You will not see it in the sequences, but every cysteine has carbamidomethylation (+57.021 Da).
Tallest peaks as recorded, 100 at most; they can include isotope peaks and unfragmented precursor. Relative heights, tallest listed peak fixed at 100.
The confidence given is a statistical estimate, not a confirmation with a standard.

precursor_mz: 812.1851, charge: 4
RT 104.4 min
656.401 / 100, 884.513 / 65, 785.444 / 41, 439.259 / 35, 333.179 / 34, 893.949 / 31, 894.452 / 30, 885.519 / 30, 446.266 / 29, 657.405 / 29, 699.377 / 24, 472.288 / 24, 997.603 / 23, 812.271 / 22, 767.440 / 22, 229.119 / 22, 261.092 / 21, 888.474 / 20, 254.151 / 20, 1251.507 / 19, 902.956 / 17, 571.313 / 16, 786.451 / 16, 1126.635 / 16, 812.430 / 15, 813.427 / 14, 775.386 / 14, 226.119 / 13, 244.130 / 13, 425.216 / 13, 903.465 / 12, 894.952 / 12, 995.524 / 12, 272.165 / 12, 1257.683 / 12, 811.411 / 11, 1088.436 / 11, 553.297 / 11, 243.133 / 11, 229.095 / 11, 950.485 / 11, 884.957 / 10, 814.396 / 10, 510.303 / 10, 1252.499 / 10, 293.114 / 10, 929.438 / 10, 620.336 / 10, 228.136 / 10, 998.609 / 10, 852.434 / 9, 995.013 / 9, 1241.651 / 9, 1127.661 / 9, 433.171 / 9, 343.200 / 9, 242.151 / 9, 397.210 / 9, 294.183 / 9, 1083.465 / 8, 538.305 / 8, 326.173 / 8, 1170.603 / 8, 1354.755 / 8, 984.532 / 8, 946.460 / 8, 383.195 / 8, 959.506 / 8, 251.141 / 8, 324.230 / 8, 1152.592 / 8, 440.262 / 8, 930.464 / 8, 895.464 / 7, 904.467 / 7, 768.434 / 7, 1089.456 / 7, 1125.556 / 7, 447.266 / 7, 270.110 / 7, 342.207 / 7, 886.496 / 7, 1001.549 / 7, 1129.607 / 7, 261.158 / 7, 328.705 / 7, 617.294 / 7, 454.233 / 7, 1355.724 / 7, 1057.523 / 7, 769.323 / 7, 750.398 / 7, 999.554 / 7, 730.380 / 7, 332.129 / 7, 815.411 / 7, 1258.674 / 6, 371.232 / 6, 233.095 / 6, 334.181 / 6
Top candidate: EVDKVQDDKIALYEGTIAMEIVEPIIDAK
Posterior probability: 90%
Calculated mass: 3244.6789 Da
Mass error: +10.0 ppm
Share of listed intensity explained: 65%
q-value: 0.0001
Annotated peaks: y6 = 656.401, y8 = 884.513, y7 = 785.444, internal IVEP = 439.259, y3 = 333.179, b16-H2O^2+ = 893.949, b16-H2O^2+ iso1 = 894.452, y8 iso1 = 885.519, y4 = 446.266, y6 iso1 = 657.405, b6 = 699.377, y9 = 997.603, y7-H2O = 767.440, b2 = 229.119, internal ME = 261.092, b16^2+ = 902.956, b5 = 571.313, y7 iso1 = 786.451, y10 = 1126.635, internal DK = 244.130, b16^2+ iso1 = 903.465, b16-H2O^2+ iso2 = 894.952, y11 = 1257.683, b5-H2O = 553.297, internal EI = 243.133, b17-H2O^2+ = 950.485, b7 = 814.396, internal YE = 293.114, b8 = 929.438, y11-H2O^2+ = 620.336, internal VQ = 228.136, y9 iso1 = 998.609, b15^2+ = 852.434, b18^2+ = 995.013, b11 = 1241.651, internal VDK = 343.200, internal VEP = 326.173, b10 = 1170.603, b17^2+ = 959.506, internal PII = 324.230, b10-H2O = 1152.592, internal IVEP iso1 = 440.262, y4 iso1 = 447.266, internal EIV = 342.207, y6^2+ = 328.705, b4-H2O = 454.233, b9 = 1057.523, b13-H2O^2+ = 750.398, internal AME = 332.129, b14-NH3^2+ = 815.411, internal ME-CO = 233.095, y3 iso1 = 334.181

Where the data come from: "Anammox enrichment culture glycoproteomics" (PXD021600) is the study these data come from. Organisms in this study: Candidatus Kuenenia stuttgartensis and Candidatus Brocadia sapporoensis. Enzymatic digestion was performed using trypsin. Fragment spectra were generated by HCD and measured on Q Exactive.